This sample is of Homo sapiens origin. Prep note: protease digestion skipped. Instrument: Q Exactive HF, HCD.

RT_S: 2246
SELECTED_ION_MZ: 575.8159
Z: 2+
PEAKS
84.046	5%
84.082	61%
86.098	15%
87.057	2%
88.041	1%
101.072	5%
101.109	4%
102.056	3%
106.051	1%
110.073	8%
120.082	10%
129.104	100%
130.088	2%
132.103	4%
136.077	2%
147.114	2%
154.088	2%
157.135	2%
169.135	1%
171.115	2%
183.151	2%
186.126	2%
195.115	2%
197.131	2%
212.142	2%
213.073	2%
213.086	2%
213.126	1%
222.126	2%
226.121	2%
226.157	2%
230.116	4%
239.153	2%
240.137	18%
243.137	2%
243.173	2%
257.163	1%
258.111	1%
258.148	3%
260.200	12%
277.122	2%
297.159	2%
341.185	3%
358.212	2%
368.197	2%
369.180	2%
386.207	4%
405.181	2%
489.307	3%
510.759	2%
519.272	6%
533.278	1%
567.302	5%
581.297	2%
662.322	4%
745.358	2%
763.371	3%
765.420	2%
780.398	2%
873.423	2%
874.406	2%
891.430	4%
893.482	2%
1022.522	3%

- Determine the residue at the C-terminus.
  Leucine or isoleucine, symbol L/I.

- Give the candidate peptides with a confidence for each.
  KEQFETQKL [high]

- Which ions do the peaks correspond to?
  - imm. E-H2O, 84.046
- imm. K-NH3, 84.082
- imm. L/I, 86.098
- imm. Q, 101.072
- a1+, 101.109
- imm. E, 102.056
- imm. F, 120.082
- y1+, 132.103
- b2-H2O+, 240.137
- y2-NH3+, 243.173
- b2+, 258.148
- y2+, 260.200
- a3+, 358.212
- b3-H2O+, 368.197
- b3-NH3+, 369.180
- b3+, 386.207
- int. EQF, 405.181
- y4+, 489.307
- b4+, 533.278
- precursor-NH3++, 567.302
- b5+, 662.322
- b6-H2O+, 745.358
- b6+, 763.371
- y6+, 765.420
- b7-H2O+, 873.423
- b7-NH3+, 874.406
- b7+, 891.430
- y7+, 893.482
- y8+, 1022.522